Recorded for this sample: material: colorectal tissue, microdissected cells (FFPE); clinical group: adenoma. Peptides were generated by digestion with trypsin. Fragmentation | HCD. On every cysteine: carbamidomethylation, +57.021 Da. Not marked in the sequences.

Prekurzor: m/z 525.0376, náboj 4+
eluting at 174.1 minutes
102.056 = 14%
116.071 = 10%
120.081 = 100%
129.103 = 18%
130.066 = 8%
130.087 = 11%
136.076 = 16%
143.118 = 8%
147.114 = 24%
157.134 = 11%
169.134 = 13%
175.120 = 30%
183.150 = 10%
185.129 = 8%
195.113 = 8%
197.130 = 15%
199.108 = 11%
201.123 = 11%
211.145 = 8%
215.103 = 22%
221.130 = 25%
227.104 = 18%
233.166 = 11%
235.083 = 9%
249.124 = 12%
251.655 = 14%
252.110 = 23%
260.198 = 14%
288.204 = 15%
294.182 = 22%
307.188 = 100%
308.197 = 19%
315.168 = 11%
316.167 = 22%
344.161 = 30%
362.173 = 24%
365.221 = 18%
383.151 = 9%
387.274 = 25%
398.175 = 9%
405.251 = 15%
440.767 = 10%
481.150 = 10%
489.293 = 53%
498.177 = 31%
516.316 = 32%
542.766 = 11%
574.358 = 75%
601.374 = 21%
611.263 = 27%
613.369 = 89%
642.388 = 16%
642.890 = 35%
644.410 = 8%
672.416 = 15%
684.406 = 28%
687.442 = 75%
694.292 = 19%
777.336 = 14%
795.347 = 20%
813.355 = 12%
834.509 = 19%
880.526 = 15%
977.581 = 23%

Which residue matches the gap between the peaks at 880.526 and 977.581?
The gap is 97.055, which matches proline (P), residue mass 97.053.

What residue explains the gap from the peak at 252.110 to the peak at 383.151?
The gap amounts to 131.041; the matching residue is methionine (M) at residue mass 131.040.

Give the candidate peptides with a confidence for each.
NHMDITTPPLPPVAPEVLR, confident

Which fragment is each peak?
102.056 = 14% [imm E]
116.071 = 10% [unassigned]
120.081 = 100% [unassigned]
129.103 = 18% [unassigned]
130.066 = 8% [unassigned]
130.087 = 11% [unassigned]
136.076 = 16% [unassigned]
143.118 = 8% [unassigned]
147.114 = 24% [unassigned]
157.134 = 11% [unassigned]
169.134 = 13% [internal PV-CO]
175.120 = 30% [y1]
183.150 = 10% [internal PL-CO]
185.129 = 8% [unassigned]
195.113 = 8% [internal PP]
197.130 = 15% [internal PV]
199.108 = 11% [internal TP]
201.123 = 11% [unassigned]
211.145 = 8% [internal PL]
215.103 = 22% [unassigned]
221.130 = 25% [unassigned]
227.104 = 18% [internal PE]
233.166 = 11% [unassigned]
235.083 = 9% [b2-NH3]
249.124 = 12% [unassigned]
251.655 = 14% [unassigned]
252.110 = 23% [b2]
260.198 = 14% [unassigned]
288.204 = 15% [y2]
294.182 = 22% [internal PPV]
307.188 = 100% [y5^2]
308.197 = 19% [internal PPL]
315.168 = 11% [unassigned]
316.167 = 22% [unassigned]
344.161 = 30% [unassigned]
362.173 = 24% [unassigned]
365.221 = 18% [internal PPVA]
383.151 = 9% [b3]
387.274 = 25% [y3]
398.175 = 9% [b7-H2O^2]
405.251 = 15% [internal PPLP]
440.767 = 10% [y8^2]
481.150 = 10% [b4-NH3]
489.293 = 53% [y9^2]
498.177 = 31% [b4]
516.316 = 32% [y4]
542.766 = 11% [unassigned]
574.358 = 75% [unassigned]
601.374 = 21% [internal PPLPPV]
611.263 = 27% [b5]
613.369 = 89% [y5]
642.388 = 16% [unassigned]
642.890 = 35% [y12^2]
644.410 = 8% [unassigned]
672.416 = 15% [unassigned]
684.406 = 28% [y6]
687.442 = 75% [unassigned]
694.292 = 19% [unassigned]
777.336 = 14% [unassigned]
795.347 = 20% [b7-H2O]
813.355 = 12% [b7]
834.509 = 19% [unassigned]
880.526 = 15% [y8]
977.581 = 23% [y9]

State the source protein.
Constitutive coactivator of PPAR-gamma-like protein 1 (FAM120A, Q9NZB2), residues 539 to 557.

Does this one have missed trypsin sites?
The peptide contains none.

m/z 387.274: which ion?
The peak at m/z 387.274 is y3: the last 3 residues (VLR), charge 1+.